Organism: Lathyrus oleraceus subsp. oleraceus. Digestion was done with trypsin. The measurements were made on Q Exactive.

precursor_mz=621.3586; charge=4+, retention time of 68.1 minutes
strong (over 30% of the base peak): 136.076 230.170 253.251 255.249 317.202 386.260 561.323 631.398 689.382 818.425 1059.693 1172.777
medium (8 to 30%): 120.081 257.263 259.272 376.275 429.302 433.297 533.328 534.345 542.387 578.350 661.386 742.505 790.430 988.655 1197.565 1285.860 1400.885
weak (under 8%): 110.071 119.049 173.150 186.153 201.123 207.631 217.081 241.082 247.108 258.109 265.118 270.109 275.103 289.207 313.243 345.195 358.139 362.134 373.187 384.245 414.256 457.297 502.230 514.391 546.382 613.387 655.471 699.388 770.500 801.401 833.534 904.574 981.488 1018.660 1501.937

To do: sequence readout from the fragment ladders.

The precursor appears at m/z 621.3586 with charge 4+; its neutral mass is 2481.405 Da.

Reading the y ions from the C-terminus, with water plus a proton (19.018) as the start:
y1 376.275: +357.257 = K(+229.16)
y2 433.297: +57.022 = G
y3 534.345: +101.048 = T
y4 631.398: +97.053 = P
y5 988.655: +357.257 = K(+229.16)
y6 1059.693: +71.038 = A
y7 1172.777: +113.084 = L/I
y8 1285.860: +113.083 = L/I
y9 1400.885: +115.025 = D
y10 1501.937: +101.052 = T
Remaining mass between the last y ion and MH+: 980.48 = an unresolved gap

b series, reading in from the N-terminus, initial value a proton (1.007):
b1 317.202: +316.195 = S with the terminal +229.16
b2 414.256: +97.054 = P
b3 561.323: +147.067 = F
b4 689.382: +128.059 = Q
b5 818.425: +129.043 = E
b6 981.488: +163.063 = Y
b8 1197.565: +216.077 = perhaps C + L/I, or D + T, or E + S (order unknown)

Matched peptide: (tmt)-SPFQEYTDLLAK(tmt)PTGK(tmt). Calculated mass: 2481.409 Da. These steps cannot tell L from I.

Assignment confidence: 0.99
Marked peaks:
631.398 y4
230.170 tag ion
818.425 b5
561.323 b3
136.076 immonium Y
1059.693 y6
689.382 b4
386.260 a2
1172.777 y7
317.202 b1
1197.565 b8
988.655 y5
533.328 a3
429.302 internal AK(tmt)
1285.860 y8
433.297 y2
790.430 a5
120.081 immonium F
542.387 internal LAK(tmt)
534.345 y3
376.275 y1
661.386 a4
1400.885 y9
981.488 b6
247.108 internal YT-H2O
1501.937 y10
265.118 internal YT
289.207 a1
655.471 internal LLAK(tmt)
217.081 internal TD
414.256 b2
613.387 y4-H2O
258.109 internal QE
502.230 internal PFQE
801.401 b5-NH3
373.187 internal PFQ